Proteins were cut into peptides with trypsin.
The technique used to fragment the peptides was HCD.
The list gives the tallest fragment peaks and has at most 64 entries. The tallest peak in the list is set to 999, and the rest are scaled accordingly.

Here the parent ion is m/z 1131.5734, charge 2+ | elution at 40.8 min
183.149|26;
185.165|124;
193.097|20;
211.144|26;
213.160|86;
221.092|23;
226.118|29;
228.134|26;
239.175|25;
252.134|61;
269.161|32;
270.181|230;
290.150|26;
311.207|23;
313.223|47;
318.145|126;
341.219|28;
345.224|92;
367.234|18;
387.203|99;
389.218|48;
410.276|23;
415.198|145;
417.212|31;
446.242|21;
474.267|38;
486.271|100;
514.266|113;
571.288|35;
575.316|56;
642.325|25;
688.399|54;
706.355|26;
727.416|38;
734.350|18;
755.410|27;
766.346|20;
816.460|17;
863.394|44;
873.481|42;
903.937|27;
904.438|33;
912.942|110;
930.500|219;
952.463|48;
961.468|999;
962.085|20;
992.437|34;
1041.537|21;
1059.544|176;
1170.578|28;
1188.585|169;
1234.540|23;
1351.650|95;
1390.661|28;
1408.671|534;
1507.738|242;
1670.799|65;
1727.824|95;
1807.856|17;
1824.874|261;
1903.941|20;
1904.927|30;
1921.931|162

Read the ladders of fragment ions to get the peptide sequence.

The neutral mass calculated from the precursor m/z 1131.5734 and charge 2+ is 2261.132 Da.

With water plus a proton (19.018) as the starting point, the y ladder from the C-terminus reads:
y(n) 345.224: +326.206 = an open gap
y(n) 474.267: +129.043 = E
y(n) 575.316: +101.049 = T
y(n) 688.399: +113.083 = L/I
y(n) 816.460: +128.061 = Q
y(n) 873.481: +57.021 = G
y(n) 930.500: +57.019 = G
y(n) 1059.544: +129.044 = E
y(n) 1188.585: +129.041 = E
y(n) 1351.650: +163.065 = Y
y(n) 1408.671: +57.021 = G
y(n) 1507.738: +99.067 = V
y(n) 1670.799: +163.061 = Y
y(n) 1727.824: +57.025 = G
y(n) 1824.874: +97.050 = P
y(n) 1921.931: +97.057 = P
Intact peptide (MH+) less the final y ion: 340.21 = an open gap

b ladder from the N-terminus, baseline proton = 1.007:
b2 213.160: +212.153 = a gap consistent with L/I + V
b3 270.181: +57.021 = G
b4 341.219: +71.038 = A
b(n) 755.410: +414.191 = an open gap

From these steps alone: [212.153 Da]GAPPGYVGYEEGGQLTE[326.206 Da]. L = Leu or Ile.

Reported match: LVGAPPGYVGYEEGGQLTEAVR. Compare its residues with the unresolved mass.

212.153: LV, 212.152 by calculation
326.206: AVR, 326.207 by calculation
The whole peptide comes to 2261.133 Da, against 2261.132 measured.

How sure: 99%
Ion assignments:
- 185.17: a2
- 193.10: internal GY-CO
- 213.16: b2
- 221.09: internal GY
- 226.12: internal GAP
- 228.13: internal VGA
- 252.13: internal PPG
- 270.18: b3
- 313.22: a4
- 318.15: internal PGY
- 341.22: b4
- 345.22: y3
- 415.20: internal PPGY
- 417.21: internal PGYV
- 474.27: y4
- 514.27: internal PPGYV
- 571.29: internal PPGYVG
- 575.32: y5
- 688.40: y6
- 727.42: a8
- 755.41: b8
- 816.46: y7
- 873.48: y8
- 903.94: y17-H2O++
- 904.44: y17-H2O++ isotope
- 912.94: y17++
- 930.50: y9
- 952.46: y18-H2O++
- 961.47: y18++
- 1041.54: y10-H2O
- 1059.54: y10
- 1170.58: y11-H2O
- 1188.59: y11
- 1351.65: y12
- 1390.66: y13-H2O
- 1408.67: y13
- 1507.74: y14
- 1670.80: y15
- 1727.82: y16
- 1807.86: y17-NH3
- 1824.87: y17
- 1921.93: y18